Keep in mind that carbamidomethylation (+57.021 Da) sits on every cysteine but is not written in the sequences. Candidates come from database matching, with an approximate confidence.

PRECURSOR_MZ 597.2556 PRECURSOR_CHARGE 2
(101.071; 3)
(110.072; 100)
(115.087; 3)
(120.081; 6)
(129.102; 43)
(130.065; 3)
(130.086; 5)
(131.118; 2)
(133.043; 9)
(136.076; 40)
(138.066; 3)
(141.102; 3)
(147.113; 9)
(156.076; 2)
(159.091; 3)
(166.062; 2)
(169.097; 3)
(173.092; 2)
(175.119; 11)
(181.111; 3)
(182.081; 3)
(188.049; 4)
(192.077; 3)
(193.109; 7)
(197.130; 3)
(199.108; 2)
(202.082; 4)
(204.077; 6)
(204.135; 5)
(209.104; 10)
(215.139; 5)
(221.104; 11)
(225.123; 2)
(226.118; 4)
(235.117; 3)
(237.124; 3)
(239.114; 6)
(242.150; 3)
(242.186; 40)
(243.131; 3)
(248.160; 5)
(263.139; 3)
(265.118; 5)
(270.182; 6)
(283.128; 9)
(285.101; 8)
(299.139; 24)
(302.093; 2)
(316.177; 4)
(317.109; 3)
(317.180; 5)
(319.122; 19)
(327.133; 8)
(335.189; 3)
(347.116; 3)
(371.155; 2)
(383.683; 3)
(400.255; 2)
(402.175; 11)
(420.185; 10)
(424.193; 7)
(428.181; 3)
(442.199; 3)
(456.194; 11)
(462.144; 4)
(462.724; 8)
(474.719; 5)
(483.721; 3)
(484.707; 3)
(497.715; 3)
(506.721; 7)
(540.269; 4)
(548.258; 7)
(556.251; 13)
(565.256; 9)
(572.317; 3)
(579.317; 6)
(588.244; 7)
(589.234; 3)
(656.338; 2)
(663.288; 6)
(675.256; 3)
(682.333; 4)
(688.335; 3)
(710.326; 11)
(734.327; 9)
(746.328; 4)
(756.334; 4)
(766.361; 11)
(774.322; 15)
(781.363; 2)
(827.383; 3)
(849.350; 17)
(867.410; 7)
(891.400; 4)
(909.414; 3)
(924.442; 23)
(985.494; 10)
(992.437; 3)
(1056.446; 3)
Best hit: HM[Oxidation]EGFGVHTY
Match confidence: 0.99
Molecular formula: C53H72N14O16S; Precursor error: -0.4 ppm; Bonds covered: 6 of 9; Neutral mass: 1192.497 Da
Fragment matches: 182.081 y1 +Y, 283.128 y2 +T, 420.185 y3 +H, 909.414 y8, 1056.446 y9 +M[Oxidation], 285.101 b2 +HM[Oxidation], 675.256 b6, 774.322 b7 +V, 456.194 b8^2 +H, 506.721 b9^2 +T, 265.118 y2-H2O, 402.175 y3-H2O, 891.400 y8-H2O, 221.104 b2-CH4SO, 710.326 b7-CH4SO, 497.715 b9-H2O^2, 746.328 a7, 565.256 prec-CH4SO^2, 588.244 prec-H2O^2, 110.072 Imm-H, 120.081 Imm-F, 136.076 Imm-Y

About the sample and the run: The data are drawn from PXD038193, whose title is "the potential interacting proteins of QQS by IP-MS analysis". The biological source of the sample is Arabidopsis thaliana. Recorded for this sample: material: anthers; time: flower stage 12-15; genotype: QQS overexpression (35S:QQS-GFP); extract: anti-GFP immunoprecipitation. Cleavage enzyme: trypsin. MS/MS on LTQ, fragmentation by HCD.